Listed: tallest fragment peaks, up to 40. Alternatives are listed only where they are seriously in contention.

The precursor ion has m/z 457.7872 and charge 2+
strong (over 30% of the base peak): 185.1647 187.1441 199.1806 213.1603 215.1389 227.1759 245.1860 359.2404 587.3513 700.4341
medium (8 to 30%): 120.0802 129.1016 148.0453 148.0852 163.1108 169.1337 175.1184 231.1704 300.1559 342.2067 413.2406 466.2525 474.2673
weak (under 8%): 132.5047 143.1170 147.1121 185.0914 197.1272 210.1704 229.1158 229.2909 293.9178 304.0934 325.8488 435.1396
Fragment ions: {"175.1184": "y1", "359.2404": "y3", "474.2673": "y4", "587.3513": "y5", "700.4341": "y6", "215.1389": "b2", "342.2067": "y6-NH3++", "197.1272": "b2-H2O", "187.1441": "a2", "199.1806": "int LI-CO", "227.1759": "int LI", "300.1559": "int LDA", "413.2406": "int ILDA"}
Peptide call: TLILDALR, probability 98%
Molecular formula: C41H75N11O12; Calculated mass: 913.5597 Da; Mass error: +0.2 ppm; Matched intensity: 62%; Species: Homo sapiens; Neutral mass: 913.560 Da

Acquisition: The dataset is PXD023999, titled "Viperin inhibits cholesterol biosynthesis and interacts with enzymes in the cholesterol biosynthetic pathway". The sample derives from Homo sapiens. Conditions of this sample: strain: HEK293T; material: cells; genotype: 3x-FLAG-viperin overexpression; treatment: anti-FLAG pull-down; extract: anti-FLAG immunoprecipitation. Protease: trypsin. Note that the data were acquired on Orbitrap Fusion with HCD fragmentation.